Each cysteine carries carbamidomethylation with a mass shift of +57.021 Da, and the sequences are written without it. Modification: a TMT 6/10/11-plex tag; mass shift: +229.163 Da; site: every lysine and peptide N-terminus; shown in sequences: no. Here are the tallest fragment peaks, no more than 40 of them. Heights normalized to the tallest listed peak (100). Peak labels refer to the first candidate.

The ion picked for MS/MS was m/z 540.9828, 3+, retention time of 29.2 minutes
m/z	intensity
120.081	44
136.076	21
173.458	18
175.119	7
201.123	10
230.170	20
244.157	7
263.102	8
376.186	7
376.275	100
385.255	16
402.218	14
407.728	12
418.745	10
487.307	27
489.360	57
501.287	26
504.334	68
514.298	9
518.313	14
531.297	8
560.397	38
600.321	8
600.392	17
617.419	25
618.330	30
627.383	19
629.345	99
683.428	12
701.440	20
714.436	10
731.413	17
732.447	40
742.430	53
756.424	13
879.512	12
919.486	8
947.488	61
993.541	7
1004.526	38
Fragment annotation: 120.081: imm. F, 230.170: whole tag, 244.157: y2-NH3++, 263.102: int. FD, 376.186: int. LFD, 376.275: y1, 402.218: b2, 487.307: y2-NH3, 501.287: b3, 504.334: y2, 600.392: y3-NH3, 617.419: y3, 629.345: b4, 714.436: y4-H2O, 732.447: y4, 742.430: b5, 879.512: y5, 1004.526: b7
Call: GDVQLFDLQK
Est. probability: 0.99
Modified residues: only the fixed ones | Chemical formula: C68[13C]8H123N15[15N]2O21 | Calculated monoisotopic mass: 1619.9289 Da | Bonds covered: 8 of 9 | Source protein: Cytoplasmic dynein 2 intermediate chain 2 (DYNC2I2, Q96EX3) | Taxon: Homo sapiens | Precursor neutral mass: 1619.927 Da | Residues the ladder does not order: G1-D2

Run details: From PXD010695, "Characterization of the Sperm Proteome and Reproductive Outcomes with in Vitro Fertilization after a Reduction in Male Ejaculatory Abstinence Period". Biological source: Homo sapiens. Cleavage enzyme: trypsin. Instrument: Orbitrap Fusion, HCD.